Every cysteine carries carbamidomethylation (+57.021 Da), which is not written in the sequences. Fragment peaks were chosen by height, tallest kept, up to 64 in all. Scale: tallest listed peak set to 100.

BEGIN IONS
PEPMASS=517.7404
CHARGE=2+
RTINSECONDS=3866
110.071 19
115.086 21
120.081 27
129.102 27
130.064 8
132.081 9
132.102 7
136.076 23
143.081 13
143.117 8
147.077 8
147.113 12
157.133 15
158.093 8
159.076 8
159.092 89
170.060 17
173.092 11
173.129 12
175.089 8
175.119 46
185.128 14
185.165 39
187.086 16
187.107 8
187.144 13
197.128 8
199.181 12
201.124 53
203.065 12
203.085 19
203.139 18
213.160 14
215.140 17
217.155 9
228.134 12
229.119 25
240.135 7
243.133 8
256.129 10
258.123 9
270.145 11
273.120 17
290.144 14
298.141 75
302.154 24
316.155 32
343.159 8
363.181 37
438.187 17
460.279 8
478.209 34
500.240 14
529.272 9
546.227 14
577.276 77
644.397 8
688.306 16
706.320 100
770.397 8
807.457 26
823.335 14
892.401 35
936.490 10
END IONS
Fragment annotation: {"y1 +R": 175.119, "y3 +MG": 363.181, "y4 +D": 478.209, "y5 +V": 577.276, "y6 +E": 706.320, "y7 +W": 892.401, "b2 +AA": 143.081, "y1-NH3": 158.093, "y6-H2O": 688.306, "y7-NH3^2": 438.187, "a2": 115.086, "imm(W)": 159.092}
Rank 1: AAWEVDMGR
Certainty: very strong
Mods: none
Theoretical neutral mass: 1033.4651 Da
Precursor error: +1.1 ppm
Share of listed intensity explained: 37%
Bond coverage: 6 of 8
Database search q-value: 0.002
Protein's organism: Danio rerio

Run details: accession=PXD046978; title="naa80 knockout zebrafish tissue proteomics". The specimen is from Danio rerio. Conditions of this sample: material: gut; genotype: wild type. Protein digestion was performed with trypsin. Mass spectrometer Orbitrap Exploris 480, fragmentation HCD.